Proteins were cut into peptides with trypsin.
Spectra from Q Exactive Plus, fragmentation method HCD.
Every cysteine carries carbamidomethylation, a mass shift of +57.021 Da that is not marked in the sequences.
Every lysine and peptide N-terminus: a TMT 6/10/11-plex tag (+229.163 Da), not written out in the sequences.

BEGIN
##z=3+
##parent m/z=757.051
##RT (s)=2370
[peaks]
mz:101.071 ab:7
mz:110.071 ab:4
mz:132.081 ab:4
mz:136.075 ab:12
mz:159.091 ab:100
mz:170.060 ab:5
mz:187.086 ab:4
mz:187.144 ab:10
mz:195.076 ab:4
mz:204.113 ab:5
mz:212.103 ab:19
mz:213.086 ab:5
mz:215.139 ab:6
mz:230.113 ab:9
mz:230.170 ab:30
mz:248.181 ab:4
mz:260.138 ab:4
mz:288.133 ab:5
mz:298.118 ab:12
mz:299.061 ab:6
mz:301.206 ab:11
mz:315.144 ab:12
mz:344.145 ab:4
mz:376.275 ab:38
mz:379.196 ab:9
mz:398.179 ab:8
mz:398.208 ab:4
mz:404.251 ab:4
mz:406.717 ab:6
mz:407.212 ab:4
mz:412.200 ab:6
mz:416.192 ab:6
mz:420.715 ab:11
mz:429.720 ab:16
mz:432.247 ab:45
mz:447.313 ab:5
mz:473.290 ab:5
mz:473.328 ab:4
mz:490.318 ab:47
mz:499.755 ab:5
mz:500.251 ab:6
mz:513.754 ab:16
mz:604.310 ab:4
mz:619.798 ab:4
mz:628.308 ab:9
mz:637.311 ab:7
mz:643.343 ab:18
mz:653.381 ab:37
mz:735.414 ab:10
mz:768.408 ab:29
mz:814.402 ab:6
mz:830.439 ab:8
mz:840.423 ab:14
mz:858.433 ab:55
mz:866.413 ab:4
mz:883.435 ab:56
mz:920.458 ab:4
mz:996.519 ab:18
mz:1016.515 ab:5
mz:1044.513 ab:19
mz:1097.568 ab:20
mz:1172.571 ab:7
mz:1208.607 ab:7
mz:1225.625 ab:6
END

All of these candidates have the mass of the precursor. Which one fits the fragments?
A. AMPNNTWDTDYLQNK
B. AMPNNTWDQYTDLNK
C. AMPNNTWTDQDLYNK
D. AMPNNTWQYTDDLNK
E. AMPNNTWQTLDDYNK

It is E, AMPNNTWQTLDDYNK.

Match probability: 0.99
Ions assigned: imm Q 101.071, imm Y 136.075, imm W 159.091, int. TL-CO 187.144, int. PN 212.103, int. TL 215.139, int. QT 230.113, whole tag 230.170, int. TW-CO 260.138, int. TW 288.133, b1 301.206, int. WQ 315.144, int. LDD 344.145, y1 376.275, int. TWQ-H2O 398.179, a2 404.251, int. TWQ 416.192, b2 432.247, y2-NH3 473.290, y2 490.318, y8-H2O++ 604.310, b4 643.343, y3 653.381, y4 768.408, a6 830.439, b6-H2O 840.423, b6 858.433, y5-NH3 866.413, y5 883.435, y6 996.519, a7 1016.515, b7 1044.513, y7 1097.568, b8 1172.571, y8-NH3 1208.607, y8 1225.625